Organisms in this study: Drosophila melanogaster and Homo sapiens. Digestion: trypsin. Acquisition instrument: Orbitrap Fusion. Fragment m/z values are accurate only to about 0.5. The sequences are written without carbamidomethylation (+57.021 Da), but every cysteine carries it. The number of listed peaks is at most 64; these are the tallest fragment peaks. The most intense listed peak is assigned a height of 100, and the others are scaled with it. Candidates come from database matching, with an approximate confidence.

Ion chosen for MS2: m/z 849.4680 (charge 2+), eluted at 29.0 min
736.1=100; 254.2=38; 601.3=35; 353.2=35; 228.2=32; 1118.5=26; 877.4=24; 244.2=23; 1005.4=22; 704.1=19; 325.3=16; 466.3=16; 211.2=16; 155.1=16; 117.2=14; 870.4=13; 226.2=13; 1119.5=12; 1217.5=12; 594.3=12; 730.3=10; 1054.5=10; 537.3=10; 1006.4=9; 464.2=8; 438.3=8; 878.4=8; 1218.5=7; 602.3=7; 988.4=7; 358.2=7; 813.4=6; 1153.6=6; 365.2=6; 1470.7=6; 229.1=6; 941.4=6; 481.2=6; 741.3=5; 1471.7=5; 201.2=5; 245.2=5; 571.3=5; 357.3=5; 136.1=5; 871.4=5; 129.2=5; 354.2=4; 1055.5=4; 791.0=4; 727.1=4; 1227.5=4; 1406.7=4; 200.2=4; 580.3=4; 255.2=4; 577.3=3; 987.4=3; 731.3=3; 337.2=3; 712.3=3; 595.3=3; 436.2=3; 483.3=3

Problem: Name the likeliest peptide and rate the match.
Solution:
* VQPGVVLQFEPM(ox)LPK (99%)

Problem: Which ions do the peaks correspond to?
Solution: {"200.2": "a2", "211.2": "b2-17", "226.2": "y2-18", "228.2": "b2", "244.2": "y2", "325.3": "b3", "357.3": "y3", "365.2": "b4-17", "464.2": "b5-17", "481.2": "b5", "580.3": "b6", "601.3": "y5", "602.3": "y5 isotope", "712.3": "y6-18", "730.3": "y6", "731.3": "y6 isotope", "736.1": "y13^2", "877.4": "y7", "878.4": "y7 isotope", "987.4": "y8-18", "988.4": "y8-17", "1005.4": "y8", "1006.4": "y8 isotope", "1118.5": "y9", "1119.5": "y9 isotope", "1217.5": "y10", "1218.5": "y10 isotope", "1470.7": "y13", "1471.7": "y13 isotope"}